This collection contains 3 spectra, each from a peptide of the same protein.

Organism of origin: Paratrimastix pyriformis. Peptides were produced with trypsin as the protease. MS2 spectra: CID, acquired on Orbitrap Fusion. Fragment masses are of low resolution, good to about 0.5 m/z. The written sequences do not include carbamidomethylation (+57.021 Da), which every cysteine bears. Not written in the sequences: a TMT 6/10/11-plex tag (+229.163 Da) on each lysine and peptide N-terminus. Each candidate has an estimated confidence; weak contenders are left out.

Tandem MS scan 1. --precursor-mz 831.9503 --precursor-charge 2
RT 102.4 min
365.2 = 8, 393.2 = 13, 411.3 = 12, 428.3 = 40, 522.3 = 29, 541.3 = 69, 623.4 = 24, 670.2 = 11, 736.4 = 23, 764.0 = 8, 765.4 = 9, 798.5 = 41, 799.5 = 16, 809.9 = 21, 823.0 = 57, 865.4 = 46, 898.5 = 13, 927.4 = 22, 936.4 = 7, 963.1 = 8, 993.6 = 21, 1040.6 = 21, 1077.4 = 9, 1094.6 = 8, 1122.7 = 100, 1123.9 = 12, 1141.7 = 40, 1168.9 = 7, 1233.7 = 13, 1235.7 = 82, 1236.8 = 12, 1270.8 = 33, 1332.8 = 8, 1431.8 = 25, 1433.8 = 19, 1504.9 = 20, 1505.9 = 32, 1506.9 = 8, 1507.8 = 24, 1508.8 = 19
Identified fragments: 428.3: y4, 541.3: y5 +I, 670.2: y6 +E, 798.5: y7 +Q, 927.4: y8 +E, 1040.6: y9 +L, 1141.7: y10 +T, 1270.8: y11 +E, 393.2: b1 +Y, 522.3: b2 +E, 623.4: b3 +T, 736.4: b4 +L, 865.4: b5 +E, 993.6: b6 +Q, 1122.7: b7 +E, 1235.7: b8 +I, 1332.8: b9 +P, 1431.8: b10 +V, 411.3: y4-NH3, 365.2: a1, 1094.6: a7, 823.0: prec-H2O²⁺, 799.5: y7 iso1, 1236.8: b8 iso1
Top candidate: YETLEQEIPVGR
Est. probability: 0.99
Runners-up: none close

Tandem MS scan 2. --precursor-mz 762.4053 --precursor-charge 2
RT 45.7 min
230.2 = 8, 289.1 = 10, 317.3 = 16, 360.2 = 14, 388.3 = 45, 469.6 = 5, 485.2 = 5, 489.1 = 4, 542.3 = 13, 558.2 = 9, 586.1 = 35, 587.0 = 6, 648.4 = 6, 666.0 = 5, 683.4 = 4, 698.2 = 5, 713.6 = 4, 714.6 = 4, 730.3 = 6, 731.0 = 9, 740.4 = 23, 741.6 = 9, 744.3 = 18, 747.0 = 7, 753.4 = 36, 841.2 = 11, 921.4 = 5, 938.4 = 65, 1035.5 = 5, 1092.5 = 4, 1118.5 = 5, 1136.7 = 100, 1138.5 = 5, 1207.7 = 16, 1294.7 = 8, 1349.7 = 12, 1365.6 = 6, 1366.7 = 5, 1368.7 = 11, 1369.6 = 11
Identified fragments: 489.1: y5, 744.3: y8 +PSA, 841.2: y9 +P, 938.4: y10 +P, 469.6: y10²⁺, 1136.7: y12 +PT, 1207.7: y13 +A, 317.3: b1 +S, 388.3: b2 +A, 485.2: b3 +P, 586.1: b4 +T, 683.4: b5 +P, 1035.5: b9, 1092.5: b10 +G, 1349.7: b13 +GAE, 542.3: y6-H2O, 921.4: y10-NH3, 1118.5: y12-H2O, 289.1: a1, 360.2: a2, 558.2: a4, 753.4: prec-H2O²⁺, 587.0: b4 iso1
Top candidate: SAPTPPPSAGGAER
Est. probability: 0.99
Runners-up: none close

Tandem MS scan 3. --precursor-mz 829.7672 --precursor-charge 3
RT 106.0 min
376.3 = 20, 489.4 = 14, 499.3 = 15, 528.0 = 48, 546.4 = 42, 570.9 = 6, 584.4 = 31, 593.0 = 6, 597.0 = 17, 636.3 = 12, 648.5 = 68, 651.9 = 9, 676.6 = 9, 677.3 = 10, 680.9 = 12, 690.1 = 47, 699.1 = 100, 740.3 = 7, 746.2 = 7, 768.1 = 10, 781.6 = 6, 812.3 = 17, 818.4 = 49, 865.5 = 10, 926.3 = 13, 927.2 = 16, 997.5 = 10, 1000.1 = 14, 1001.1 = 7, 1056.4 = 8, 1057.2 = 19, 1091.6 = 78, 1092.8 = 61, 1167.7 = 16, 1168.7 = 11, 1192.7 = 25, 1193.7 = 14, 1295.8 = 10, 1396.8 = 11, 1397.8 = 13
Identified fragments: 376.3: y1 +K, 489.4: y2 +I, 636.3: y3 +F, 865.5: y5 +ND, 1091.6: y7 +PE, 546.4: y7²⁺, 1192.7: y8 +T, 597.0: y8²⁺, 746.2: y11²⁺ +GLQ, 781.6: y12²⁺ +A, 740.3: b6, 997.5: b8 +WA, 499.3: b8²⁺, 528.0: b9²⁺ +G, 1167.7: b10 +L, 584.4: b10²⁺, 1295.8: b11 +Q, 648.5: b11²⁺, 1396.8: b12 +T, 699.1: b12²⁺, 812.3: b14²⁺ +PE, 1000.1: b17²⁺ +NDF, 1056.4: b18²⁺ +I, 651.9: y9-H2O²⁺, 690.1: b12-H2O²⁺, 926.3: b16²⁺ or b7, 1092.8: y7 iso1, 1168.7: b10 iso1, 1193.7: y8 iso1
Top candidate: HMGGGAWAGLQTPENDFIK
Est. probability: 0.99
Runners-up: none close

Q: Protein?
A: CRE-RME-8 protein (PAPYR_609, A0ABQ8UXX0).